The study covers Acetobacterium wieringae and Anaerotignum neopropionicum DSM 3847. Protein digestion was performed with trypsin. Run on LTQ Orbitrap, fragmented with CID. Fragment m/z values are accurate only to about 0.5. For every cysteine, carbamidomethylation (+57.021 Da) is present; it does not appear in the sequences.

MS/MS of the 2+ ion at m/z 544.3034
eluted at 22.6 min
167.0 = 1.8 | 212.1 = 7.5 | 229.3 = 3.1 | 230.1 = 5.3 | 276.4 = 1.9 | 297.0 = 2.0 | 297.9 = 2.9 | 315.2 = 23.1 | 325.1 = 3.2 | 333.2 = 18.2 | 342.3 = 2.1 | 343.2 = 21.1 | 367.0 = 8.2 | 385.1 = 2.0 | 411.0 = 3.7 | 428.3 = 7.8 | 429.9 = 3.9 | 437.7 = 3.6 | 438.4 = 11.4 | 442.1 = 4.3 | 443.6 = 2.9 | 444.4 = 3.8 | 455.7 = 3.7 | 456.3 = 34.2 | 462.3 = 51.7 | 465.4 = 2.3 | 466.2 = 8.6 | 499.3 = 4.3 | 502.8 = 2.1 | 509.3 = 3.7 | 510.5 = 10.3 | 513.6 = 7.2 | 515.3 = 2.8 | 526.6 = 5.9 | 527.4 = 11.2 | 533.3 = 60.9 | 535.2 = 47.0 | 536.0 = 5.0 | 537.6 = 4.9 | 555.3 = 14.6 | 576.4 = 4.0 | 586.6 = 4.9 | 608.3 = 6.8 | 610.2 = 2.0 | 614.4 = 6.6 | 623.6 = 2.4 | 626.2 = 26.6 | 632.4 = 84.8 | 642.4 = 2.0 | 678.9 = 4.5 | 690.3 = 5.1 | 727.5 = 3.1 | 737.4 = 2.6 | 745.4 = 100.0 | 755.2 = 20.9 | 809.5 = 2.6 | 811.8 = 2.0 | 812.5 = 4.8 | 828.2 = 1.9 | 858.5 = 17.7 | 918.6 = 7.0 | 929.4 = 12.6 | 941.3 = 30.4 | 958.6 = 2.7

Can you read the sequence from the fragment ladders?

Precursor neutral mass is 1086.592 Da (m/z 544.3034, charge state 2+).

Reading the y ions from the C-terminus, with water plus a proton (19.018) as the start:
y? 333.2: +314.2 = a gap consistent with K/Q + W
y? 462.3: +129.1 = E
y? 533.3: +71.0 = A
y? 632.4: +99.1 = V
y? 745.4: +113.0 = L/I
y? 858.5: +113.1 = L/I
y? 929.4: +70.9 = A
Subtract the last y ion from the whole peptide (MH+): 158.2 = a gap consistent with A + S, or G + T

Reading from the N-terminal end, the b series starts at a proton (1.007):
b? 230.1: +229.1 = a gap consistent with D + N, or K/Q + T
b? 343.2: +113.1 = L/I
b? 456.3: +113.1 = L/I
b? 555.3: +99.0 = V
b? 626.2: +70.9 = A
b? 755.2: +129.0 = E
b? 812.5: +57.3 = G
b? 941.3: +128.8 = E
From the end of the b ladder to the whole peptide (MH+, less water): 128.3 = K/Q

Reading, N- to C-terminus: (158.2 Da)ALLVAEGE(K/Q) (unresolved stretches are given as masses). L is written for L/I.

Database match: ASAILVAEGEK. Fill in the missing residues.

158.2: AS, 158.069 by calculation
Peptide mass: 1086.592 Da (calculated).

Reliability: 0.99
Peak labels: 745.4: y7 | 632.4: y6 | 533.3: y5 | 462.3: y4 | 535.2: p-H2O++ | 456.3: b5 | 941.3: b10 | 626.2: b7 | 315.2: a4 or y3-H2O | 343.2: b4 | 755.2: b8 | 333.2: y3 | 858.5: y8 | 555.3: b6 | 929.4: y9 | 438.4: b5-H2O | 212.1: b3-H2O | 608.3: b7-H2O | 614.4: y6-H2O | 230.1: b3 | 812.5: b9 | 325.1: b4-H2O | 515.3: y5-H2O | 737.4: b8-H2O